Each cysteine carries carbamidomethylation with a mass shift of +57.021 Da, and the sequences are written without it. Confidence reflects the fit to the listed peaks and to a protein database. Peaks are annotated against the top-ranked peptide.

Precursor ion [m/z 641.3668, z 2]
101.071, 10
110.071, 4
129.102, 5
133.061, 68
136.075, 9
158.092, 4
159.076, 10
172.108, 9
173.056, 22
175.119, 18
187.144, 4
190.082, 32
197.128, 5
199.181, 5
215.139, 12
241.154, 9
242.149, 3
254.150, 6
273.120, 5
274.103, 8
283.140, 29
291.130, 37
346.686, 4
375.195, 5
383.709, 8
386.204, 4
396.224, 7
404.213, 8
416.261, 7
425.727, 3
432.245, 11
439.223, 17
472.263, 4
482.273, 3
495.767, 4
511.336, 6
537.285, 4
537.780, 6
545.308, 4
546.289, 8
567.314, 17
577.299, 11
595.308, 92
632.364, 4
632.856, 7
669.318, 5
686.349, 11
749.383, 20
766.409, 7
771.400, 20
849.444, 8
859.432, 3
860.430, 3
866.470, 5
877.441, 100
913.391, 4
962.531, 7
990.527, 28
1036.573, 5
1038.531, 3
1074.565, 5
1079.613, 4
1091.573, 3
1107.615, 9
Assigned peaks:
- 101.07: immonium Q
- 158.09: y1-NH3
- 175.12: y1
- 199.18: a2
- 386.20: y7^2+
- 416.26: y4
- 511.34: b4
- 545.31: y5
- 632.36: precursor-H2O^2+
- 632.86: precursor-NH3^2+
- 771.40: y7
- 849.44: b7-NH3
- 866.47: b7
- 1036.57: b9
- 1038.53: y9-NH3
- 1107.62: b10
Peptide: LLQRPEEVAAR
Confidence in the match: fairly high, 90%
Alternatives: none close
Mods: none; Chemical formula: C55H96N18O17; Share of listed intensity explained: 15%; Cleavages seen: 5 of 10; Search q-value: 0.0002; Organism: Mycobacterium tuberculosis

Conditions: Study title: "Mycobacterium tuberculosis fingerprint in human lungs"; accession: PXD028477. The study covers Homo sapiens and Mycobacterium tuberculosis H37Rv. Recorded for this sample: material: exhaled breath condensate; extract: total protein, trypsin digest. Proteolysis was carried out with trypsin. Instrument | Q Exactive HF-X.